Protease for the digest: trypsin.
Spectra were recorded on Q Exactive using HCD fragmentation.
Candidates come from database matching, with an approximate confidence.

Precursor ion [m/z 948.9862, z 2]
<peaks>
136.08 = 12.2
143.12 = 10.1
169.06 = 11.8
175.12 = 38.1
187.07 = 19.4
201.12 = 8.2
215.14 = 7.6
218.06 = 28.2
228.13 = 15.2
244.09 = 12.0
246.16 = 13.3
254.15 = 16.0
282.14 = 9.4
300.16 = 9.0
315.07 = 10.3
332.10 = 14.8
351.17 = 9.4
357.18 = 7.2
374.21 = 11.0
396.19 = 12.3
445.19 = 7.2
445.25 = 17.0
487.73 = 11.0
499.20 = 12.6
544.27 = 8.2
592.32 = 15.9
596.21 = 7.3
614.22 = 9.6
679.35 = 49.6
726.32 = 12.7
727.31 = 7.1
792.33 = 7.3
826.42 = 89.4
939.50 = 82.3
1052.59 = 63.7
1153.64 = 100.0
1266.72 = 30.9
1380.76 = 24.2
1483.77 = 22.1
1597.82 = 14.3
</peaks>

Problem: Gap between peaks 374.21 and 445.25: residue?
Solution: Measured gap 71.04 versus residue mass 71.04: a match to alanine (A).

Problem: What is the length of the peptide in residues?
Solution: It contains 17 residues.

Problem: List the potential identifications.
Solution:
- EGINCNLTLLFSFAQAR | near certain

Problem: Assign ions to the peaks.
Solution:
- 169.06: b(2)-H2O+
- 175.12: y(1)+
- 187.07: b(2)+
- 215.14: internal LT
- 218.06: internal NC
- 228.13: internal IN
- 246.16: y(2)+
- 282.14: b(3)-H2O+
- 300.16: b(3)+
- 332.10: internal NCN
- 374.21: y(3)+
- 396.19: b(4)-H2O+
- 445.19: internal INCN
- 445.25: y(4)+
- 499.20: b(5)-H2O+
- 592.32: y(5)+
- 614.22: b(6)-NH3+
- 679.35: y(6)+
- 726.32: b(7)-H2O+
- 727.31: b(7)-NH3+
- 826.42: y(7)+
- 939.50: y(8)+
- 1052.59: y(9)+
- 1153.64: y(10)+
- 1266.72: y(11)+
- 1380.76: y(12)+
- 1483.77: y(13)+
- 1597.82: y(14)+

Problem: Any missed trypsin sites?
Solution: It has none.

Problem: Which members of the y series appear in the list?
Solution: y1, y2, y3, y4, y5, y6, y7, y8, y9, y10, y11, y12, y13 and y14.